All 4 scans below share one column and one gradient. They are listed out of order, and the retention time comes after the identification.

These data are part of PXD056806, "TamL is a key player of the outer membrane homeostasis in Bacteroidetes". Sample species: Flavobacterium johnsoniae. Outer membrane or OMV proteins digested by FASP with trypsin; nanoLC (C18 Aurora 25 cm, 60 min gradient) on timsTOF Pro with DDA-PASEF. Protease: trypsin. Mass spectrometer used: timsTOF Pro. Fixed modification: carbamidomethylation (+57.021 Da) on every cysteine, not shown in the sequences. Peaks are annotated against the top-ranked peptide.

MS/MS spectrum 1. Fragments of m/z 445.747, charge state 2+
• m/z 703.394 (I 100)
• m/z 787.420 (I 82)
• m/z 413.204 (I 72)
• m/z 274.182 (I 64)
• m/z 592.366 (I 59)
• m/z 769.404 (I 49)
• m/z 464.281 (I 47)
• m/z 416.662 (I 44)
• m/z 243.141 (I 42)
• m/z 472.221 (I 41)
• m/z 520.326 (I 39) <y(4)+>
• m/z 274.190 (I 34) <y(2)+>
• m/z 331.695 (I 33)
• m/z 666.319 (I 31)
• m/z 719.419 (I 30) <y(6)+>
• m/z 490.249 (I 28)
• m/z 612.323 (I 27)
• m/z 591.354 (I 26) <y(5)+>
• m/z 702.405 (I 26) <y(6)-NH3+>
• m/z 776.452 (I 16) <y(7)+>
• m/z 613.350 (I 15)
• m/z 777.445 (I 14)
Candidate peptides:
#1 NGQAFVVR (0.99)
Retention time: 24.5 min

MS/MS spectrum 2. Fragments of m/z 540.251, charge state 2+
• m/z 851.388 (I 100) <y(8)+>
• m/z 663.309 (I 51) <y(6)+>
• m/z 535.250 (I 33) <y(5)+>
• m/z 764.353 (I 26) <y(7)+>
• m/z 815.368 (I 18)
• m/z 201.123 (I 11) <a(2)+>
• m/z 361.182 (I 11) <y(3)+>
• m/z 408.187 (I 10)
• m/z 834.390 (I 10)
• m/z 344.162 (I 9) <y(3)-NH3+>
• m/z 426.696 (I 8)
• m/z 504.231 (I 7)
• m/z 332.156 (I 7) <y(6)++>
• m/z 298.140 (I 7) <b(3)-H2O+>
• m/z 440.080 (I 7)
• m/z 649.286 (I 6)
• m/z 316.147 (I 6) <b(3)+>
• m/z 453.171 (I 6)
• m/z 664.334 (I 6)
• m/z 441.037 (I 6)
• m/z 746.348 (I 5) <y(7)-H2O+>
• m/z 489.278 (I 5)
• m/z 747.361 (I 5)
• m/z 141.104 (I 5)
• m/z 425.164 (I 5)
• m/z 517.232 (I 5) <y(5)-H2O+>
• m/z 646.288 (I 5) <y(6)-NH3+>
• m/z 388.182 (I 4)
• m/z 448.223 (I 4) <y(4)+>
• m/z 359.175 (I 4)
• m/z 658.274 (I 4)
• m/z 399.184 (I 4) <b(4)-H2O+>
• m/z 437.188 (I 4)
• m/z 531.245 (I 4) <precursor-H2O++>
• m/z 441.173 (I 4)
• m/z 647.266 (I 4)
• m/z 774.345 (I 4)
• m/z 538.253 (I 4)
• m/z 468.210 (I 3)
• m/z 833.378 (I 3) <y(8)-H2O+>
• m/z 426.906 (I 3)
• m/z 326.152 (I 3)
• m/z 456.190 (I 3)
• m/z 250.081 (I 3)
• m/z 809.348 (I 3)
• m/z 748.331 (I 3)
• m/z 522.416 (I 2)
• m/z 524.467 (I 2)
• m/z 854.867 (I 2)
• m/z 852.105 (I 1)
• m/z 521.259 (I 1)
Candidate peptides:
#1 DISTQSSGER (0.99)
Retention time: 5.5 min

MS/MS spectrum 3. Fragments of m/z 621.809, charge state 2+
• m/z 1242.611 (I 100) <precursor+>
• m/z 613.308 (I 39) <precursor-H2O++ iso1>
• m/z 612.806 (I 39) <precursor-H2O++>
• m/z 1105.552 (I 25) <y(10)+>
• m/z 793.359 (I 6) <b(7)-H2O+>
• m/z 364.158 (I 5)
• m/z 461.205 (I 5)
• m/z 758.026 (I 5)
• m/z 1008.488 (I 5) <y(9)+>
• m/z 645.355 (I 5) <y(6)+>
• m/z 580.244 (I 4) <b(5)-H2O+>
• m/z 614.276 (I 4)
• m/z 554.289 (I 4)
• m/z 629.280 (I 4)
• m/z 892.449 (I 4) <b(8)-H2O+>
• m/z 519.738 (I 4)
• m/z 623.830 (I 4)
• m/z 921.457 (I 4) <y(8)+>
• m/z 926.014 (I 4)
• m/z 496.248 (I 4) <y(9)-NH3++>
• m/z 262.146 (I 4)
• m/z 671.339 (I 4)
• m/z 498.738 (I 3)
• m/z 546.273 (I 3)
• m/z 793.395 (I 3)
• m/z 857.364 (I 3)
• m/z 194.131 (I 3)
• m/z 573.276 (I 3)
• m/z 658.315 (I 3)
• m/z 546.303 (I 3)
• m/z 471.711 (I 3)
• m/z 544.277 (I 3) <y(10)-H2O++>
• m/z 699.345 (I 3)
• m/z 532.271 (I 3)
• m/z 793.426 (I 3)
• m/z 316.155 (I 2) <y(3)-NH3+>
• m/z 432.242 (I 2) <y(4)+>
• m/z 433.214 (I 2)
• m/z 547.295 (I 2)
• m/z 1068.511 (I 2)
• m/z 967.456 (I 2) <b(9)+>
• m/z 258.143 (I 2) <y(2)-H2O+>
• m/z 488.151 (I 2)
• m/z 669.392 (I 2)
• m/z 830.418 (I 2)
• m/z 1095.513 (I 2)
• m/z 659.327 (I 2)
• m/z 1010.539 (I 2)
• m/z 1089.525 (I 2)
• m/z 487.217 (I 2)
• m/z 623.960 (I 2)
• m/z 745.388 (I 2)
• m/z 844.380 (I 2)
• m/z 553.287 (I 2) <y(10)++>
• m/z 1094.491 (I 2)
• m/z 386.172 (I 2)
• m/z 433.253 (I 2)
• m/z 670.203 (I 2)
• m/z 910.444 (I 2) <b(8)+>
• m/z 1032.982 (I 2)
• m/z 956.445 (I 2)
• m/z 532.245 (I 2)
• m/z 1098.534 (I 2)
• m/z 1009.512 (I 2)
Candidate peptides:
#1 HPSEFVNVGEK (0.99)
Retention time: 23.6 min

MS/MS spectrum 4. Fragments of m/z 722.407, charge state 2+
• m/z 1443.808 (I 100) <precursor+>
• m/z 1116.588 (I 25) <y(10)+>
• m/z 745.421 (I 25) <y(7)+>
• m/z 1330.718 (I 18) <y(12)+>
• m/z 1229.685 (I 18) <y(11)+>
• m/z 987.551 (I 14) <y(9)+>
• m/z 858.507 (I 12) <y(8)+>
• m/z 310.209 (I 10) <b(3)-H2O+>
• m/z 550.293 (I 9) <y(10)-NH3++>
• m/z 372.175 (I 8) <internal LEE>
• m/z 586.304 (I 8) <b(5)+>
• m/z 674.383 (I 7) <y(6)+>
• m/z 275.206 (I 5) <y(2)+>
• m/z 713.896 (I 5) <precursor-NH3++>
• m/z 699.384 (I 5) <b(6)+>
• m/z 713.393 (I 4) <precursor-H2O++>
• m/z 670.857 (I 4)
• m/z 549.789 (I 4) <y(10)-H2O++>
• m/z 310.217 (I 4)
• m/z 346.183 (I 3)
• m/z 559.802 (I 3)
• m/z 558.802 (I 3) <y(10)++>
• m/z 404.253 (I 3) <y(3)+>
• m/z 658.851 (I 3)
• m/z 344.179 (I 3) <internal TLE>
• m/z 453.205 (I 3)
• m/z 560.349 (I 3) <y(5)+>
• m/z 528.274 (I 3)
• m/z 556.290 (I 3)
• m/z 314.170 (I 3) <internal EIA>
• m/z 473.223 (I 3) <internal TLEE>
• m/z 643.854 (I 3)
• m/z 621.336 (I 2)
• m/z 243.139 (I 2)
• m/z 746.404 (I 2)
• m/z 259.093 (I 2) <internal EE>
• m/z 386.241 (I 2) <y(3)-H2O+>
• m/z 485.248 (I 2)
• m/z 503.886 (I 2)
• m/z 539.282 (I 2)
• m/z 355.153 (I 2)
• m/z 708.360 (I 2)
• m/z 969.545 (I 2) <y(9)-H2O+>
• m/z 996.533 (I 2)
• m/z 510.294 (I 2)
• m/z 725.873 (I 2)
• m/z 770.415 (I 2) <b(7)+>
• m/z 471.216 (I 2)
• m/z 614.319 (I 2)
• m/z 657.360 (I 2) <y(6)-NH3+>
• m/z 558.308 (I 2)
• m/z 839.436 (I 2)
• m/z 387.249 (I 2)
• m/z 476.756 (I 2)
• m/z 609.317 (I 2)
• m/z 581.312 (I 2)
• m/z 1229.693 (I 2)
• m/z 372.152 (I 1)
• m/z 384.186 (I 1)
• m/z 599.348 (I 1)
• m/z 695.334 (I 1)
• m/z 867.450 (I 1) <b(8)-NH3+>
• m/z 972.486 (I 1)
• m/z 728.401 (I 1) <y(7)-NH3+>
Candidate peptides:
#1 LTLEEIANGVEKK (0.99)
Retention time: 61.8 min